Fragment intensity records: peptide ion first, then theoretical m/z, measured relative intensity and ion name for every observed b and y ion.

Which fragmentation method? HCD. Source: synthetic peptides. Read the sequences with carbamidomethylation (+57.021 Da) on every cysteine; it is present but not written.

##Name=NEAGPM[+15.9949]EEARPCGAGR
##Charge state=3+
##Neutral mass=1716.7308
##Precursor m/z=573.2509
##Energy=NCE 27
    m/z (Th)           RA        label
    244.0928          320         b(2)
    315.1299          130         b(3)
    372.1514           30         b(4)
    387.1954           20      y(7)^2+
    422.7140           50      y(8)^2+
    469.2041           10         b(5)
    487.2353           40      y(9)^2+
    551.7565           60     y(10)^2+
    617.2824           30         y(6)
    625.2742           40     y(11)^2+
    673.8006          340     y(12)^2+
    702.3113          910     y(13)^2+
    737.8299         1000     y(14)^2+
    802.3512           60     y(15)^2+

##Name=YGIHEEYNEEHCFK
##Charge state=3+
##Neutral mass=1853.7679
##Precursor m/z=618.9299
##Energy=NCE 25
    m/z (Th)           RA        label
    147.1128           53         y(1)
    221.0921          105         b(2)
    296.1390          158      y(4)^2+
    360.6603          105      y(5)^2+
    454.2119          158         y(3)
    471.2350          105         b(4)
    482.2031          105      y(7)^2+
    503.7169          105      b(8)^2+
    563.7347          158      y(8)^2+
    568.2382          158      b(9)^2+
    591.2708          316         y(4)
    600.2776           53         b(5)
    628.2560          105      y(9)^2+
    632.7595           53     b(10)^2+
    692.7773          368     y(10)^2+
    701.2889          105     b(11)^2+
    720.3134          211         y(5)
    729.3203          158         b(6)
    761.3068         1000     y(11)^2+
    781.3043          158     b(12)^2+
    817.8488          105     y(12)^2+
    846.3596          316     y(13)^2+
    849.3560          158         y(6)
    854.8384          105     b(13)^2+
    892.3835          105         b(7)
    963.3989          105         y(7)
   1006.4265          105         b(8)
   1135.4691          105         b(9)
   1264.5117          105        b(10)

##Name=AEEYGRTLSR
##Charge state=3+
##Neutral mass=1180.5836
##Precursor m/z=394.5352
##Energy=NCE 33
    m/z (Th)           RA        label
    175.1190          190         y(1)
    201.0870          200         b(2)
    262.1510           80         y(2)
    316.6956           10      y(5)^2+
    345.2063          180      y(6)^2+
    375.2350           50         y(3)
    426.7379          570      y(7)^2+
    476.2827          150         y(4)
    491.2592         1000      y(8)^2+
    555.7805          480      y(9)^2+

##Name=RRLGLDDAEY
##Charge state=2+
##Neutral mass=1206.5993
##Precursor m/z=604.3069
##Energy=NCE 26
    m/z (Th)           RA        label
    182.0812           40         y(1)
    313.2095           10         b(2)
    356.2166          520      b(6)^2+
    413.7301         1000      b(7)^2+
    449.2487           30      b(8)^2+
    513.7700          280      b(9)^2+
    711.4260           20         b(6)

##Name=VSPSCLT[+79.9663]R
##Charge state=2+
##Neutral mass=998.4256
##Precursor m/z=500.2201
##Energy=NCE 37
    m/z (Th)           RA        label
    175.1190         1000         y(1)
    187.1077          410         b(2)
    407.1699           80      y(6)^2+
    813.3325          220         y(6)
    900.3645           40         y(7)

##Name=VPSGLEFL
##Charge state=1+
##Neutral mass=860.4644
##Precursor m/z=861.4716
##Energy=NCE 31
    m/z (Th)           RA        label
    132.1019           80         y(1)
    197.1284          320         b(2)
    279.1703          190         y(2)
    284.1605          150         b(3)
    341.1819          330         b(4)
    408.2129           50         y(3)
    454.2660          610         b(5)
    583.3086         1000         b(6)
    730.3770          360         b(7)
    762.4033          680         y(7)

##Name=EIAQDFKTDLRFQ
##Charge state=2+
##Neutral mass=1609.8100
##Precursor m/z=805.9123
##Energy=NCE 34
    m/z (Th)           RA        label
    147.0764          970         y(1)
    243.1339          320         b(2)
    294.1448          210         y(2)
    527.7877          130      y(8)^2+
    563.3300         1000         y(4)
    678.3569          180         y(5)
    684.8489          350     y(11)^2+
    741.3910          150     y(12)^2+
    779.4046          650         y(6)
    907.4996          360         y(7)
   1054.5680          500         y(8)
   1169.5950          490         y(9)
   1297.6536          160        y(10)
   1368.6907          330        y(11)

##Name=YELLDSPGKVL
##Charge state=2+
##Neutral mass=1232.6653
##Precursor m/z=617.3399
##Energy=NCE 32
    m/z (Th)           RA        label
    132.1019           50         y(1)
    231.1703           70         y(2)
    293.1132         1000         b(2)
    359.2653           40         y(3)
    406.1973          310         b(3)
    416.2867           20         y(4)
    513.3395          340         y(5)
    519.2813           30         b(4)
    600.3715          210         y(6)
    634.3083           20         b(5)
    715.3985          240         y(7)
    721.3403           30         b(6)
    828.4825          210         y(8)
    875.4146           10         b(8)
    941.5666          270         y(9)
   1003.5095           30         b(9)
   1070.6093           50        y(10)
   1102.5779           40        b(10)

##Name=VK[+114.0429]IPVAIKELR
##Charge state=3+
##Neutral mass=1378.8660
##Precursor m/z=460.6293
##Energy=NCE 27
    m/z (Th)           RA        label
    175.1190           60         y(1)
    273.1739          120      y(4)^2+
    276.6788           40      b(4)^2+
    288.2030           90         y(2)
    329.7159          140      y(5)^2+
    342.2136          110         b(2)
    365.2345          100      y(6)^2+
    414.7687           30      y(7)^2+
    417.2456          320         y(3)
    455.2976          170         b(3)
    463.2951          770      y(8)^2+
    519.8372         1000      y(9)^2+
    545.3406          520         y(4)
    552.3504           50         b(4)
    640.9061          220     y(10)^2+
    651.4188          110         b(5)
    658.4246          180         y(5)
    722.4559          300         b(6)
    729.4617          310         y(6)
    828.5302           70         y(7)
    835.5400           80         b(7)
    925.5829          350         y(8)

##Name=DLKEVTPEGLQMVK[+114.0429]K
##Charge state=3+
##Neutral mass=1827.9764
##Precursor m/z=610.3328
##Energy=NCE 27
    m/z (Th)           RA        label
    147.1128          180         y(1)
    229.1183          100         b(2)
    357.2133           60         b(3)
    374.2127          130      y(5)^2+
    389.2507          270         y(2)
    392.2160           60      b(7)^2+
    459.2655           80      y(7)^2+
    485.2480          210      b(9)^2+
    486.2558           90         b(4)
    488.3191          350         y(3)
    572.3132          630      y(9)^2+
    585.3243          300         b(5)
    605.8193           50     b(11)^2+
    619.3596         1000         y(4)
    622.8370          150     y(10)^2+
    686.3719          680         b(6)
    747.4182          720         y(5)
    860.5023           90         y(6)
    912.4673          140         b(8)
    917.5237          310         y(7)
    969.4888          600         b(9)
   1046.5663           70         y(8)
   1082.5729          210        b(10)
   1143.6190           90         y(9)
   1210.6313           90        b(11)

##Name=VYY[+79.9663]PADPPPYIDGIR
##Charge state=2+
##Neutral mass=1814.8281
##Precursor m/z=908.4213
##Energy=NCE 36
    m/z (Th)           RA        label
    175.1190           60         y(1)
    263.1390          210         b(2)
    345.2245          260         y(3)
    417.2294           10      y(7)^2+
    465.7558           90      y(8)^2+
    506.1687          260         b(3)
    514.2822           70      y(9)^2+
    736.3988           10         y(6)
    833.4516          120         y(7)
    930.5043           90         y(8)
   1027.5571         1000         y(9)
   1310.6740           10        y(12)